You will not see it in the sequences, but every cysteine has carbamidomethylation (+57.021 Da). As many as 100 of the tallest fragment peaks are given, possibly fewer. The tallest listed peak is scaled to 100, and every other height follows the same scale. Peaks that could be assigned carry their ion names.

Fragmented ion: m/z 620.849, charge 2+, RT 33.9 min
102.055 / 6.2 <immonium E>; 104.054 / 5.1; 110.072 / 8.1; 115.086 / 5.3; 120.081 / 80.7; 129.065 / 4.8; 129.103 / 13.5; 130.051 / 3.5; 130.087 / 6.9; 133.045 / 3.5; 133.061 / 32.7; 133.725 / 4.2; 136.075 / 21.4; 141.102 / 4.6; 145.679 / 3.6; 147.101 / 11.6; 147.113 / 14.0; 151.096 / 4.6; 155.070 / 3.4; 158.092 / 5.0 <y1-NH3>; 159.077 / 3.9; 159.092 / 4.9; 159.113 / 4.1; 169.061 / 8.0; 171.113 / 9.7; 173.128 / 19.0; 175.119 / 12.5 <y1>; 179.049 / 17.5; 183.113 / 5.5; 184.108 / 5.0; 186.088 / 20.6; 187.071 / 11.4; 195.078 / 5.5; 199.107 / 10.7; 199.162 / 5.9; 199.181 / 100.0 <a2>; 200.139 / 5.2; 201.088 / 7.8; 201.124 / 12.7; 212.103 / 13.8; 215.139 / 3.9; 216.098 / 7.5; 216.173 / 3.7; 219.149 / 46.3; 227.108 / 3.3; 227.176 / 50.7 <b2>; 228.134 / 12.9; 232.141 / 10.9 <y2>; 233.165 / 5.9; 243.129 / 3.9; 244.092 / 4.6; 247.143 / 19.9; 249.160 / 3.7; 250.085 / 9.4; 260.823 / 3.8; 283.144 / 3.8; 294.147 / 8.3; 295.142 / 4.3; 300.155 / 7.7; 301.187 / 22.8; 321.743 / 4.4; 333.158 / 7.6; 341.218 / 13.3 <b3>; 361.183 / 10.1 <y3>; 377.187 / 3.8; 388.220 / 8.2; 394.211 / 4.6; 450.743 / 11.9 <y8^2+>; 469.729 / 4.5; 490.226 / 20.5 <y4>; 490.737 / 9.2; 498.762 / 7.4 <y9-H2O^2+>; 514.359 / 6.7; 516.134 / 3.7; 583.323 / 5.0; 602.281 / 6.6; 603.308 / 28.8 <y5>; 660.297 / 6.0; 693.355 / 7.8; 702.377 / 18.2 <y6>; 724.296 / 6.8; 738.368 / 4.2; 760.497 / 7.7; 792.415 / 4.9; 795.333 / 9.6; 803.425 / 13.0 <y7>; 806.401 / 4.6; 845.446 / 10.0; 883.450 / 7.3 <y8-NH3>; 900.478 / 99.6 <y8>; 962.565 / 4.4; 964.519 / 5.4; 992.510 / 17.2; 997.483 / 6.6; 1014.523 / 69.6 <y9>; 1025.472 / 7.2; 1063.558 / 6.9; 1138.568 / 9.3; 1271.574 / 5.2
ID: IINPTVLEEGR
Conf.: near certain, 99%
Modifications: none
Backbone bonds with an ion: 9 of 10
Specificity: one end was not made by the enzyme
Order not fixed by the main ion series: none

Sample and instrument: The protease here was trypsin. The instrument in this experiment was Q Exactive HF; ions were fragmented by HCD.